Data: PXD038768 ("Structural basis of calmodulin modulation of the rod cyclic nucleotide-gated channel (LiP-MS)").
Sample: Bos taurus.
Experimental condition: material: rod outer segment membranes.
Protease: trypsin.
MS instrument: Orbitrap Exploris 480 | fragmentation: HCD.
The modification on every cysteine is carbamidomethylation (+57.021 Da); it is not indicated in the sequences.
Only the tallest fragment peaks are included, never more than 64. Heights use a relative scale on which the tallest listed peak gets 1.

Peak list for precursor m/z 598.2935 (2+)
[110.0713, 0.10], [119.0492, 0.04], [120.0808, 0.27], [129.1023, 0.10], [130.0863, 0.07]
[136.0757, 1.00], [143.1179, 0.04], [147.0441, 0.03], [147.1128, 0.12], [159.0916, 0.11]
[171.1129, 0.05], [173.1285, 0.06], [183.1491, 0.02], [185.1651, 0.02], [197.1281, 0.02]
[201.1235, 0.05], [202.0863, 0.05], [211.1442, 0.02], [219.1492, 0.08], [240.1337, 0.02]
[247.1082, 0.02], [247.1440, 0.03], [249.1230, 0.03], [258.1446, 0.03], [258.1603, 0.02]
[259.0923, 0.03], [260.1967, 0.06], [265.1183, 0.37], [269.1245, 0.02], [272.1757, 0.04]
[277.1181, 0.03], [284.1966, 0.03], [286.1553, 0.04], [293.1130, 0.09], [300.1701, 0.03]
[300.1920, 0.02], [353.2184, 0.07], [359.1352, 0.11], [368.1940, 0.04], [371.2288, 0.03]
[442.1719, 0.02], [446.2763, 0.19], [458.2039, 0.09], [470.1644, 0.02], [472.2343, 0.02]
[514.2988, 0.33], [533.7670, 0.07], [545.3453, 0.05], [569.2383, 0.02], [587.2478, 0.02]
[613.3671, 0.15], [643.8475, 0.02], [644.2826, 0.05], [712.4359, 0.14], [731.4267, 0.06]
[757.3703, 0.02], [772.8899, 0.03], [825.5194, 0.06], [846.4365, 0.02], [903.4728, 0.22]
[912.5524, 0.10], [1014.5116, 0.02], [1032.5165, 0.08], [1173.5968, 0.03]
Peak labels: 147.1128 (y1); 260.1967 (y2); 446.2763 (y3); 545.3453 (y4); 731.4267 (y5); 903.4728 (y7); 1032.5165 (y8); 293.1130 (b2); 129.1023 (y1-H2O); 130.0863 (y1-NH3); 1014.5116 (y8-H2O); 265.1183 (a2); 258.1603 (int(WV-CO)); 272.1757 (int(WL-CO)); 286.1553 (int(WV)); 300.1701 (int(WL)); 359.1352 (int(GDW)); 458.2039 (int(GDWV)); 472.2343 (int(WVW)); 136.0757 (imm Y); 159.0916 (imm W)
Leading candidate: YEGDWVWLK
Estimated confidence: near certain
Mods: none
Theoretical neutral mass: 1194.5710 Da
Mass error: +1.2 ppm
Explained intensity: 55%
Neutral mass: 1194.572 Da